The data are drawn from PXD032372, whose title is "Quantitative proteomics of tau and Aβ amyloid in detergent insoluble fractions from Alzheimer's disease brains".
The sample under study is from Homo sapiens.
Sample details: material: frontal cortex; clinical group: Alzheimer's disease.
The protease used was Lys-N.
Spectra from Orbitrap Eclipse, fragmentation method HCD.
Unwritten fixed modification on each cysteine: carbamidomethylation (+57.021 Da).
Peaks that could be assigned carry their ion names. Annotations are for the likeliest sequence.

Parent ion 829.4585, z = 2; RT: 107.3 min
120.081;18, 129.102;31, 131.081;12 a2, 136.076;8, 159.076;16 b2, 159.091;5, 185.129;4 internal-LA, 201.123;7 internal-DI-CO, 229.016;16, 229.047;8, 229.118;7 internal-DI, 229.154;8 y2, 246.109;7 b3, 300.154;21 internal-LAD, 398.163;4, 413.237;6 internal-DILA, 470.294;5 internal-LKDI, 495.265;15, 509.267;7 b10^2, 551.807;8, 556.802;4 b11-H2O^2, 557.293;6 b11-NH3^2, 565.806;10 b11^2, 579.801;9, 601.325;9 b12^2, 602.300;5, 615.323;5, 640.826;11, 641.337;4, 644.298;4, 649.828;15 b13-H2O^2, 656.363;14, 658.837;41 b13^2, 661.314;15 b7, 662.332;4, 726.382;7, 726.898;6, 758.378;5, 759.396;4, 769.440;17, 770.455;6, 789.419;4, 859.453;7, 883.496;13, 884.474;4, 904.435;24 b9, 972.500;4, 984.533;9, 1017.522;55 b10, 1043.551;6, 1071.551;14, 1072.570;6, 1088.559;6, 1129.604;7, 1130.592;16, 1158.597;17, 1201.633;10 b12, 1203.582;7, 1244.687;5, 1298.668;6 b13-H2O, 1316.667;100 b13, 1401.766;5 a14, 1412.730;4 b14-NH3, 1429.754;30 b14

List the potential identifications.
SASSTNLKDILADLIP
How sure: 90%

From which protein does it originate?
Citrate synthase, mitochondrial (CS, O75390), residues 27 to 42.

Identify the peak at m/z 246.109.
The m/z 246.109 peak is b3, meaning the first 3 residues (SAS), charge 1+.

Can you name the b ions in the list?
b2, b3, b7, b9, b10, b11, b12, b13 and b14.

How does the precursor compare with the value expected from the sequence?
Computed m/z 829.4540, giving +5.4 ppm error.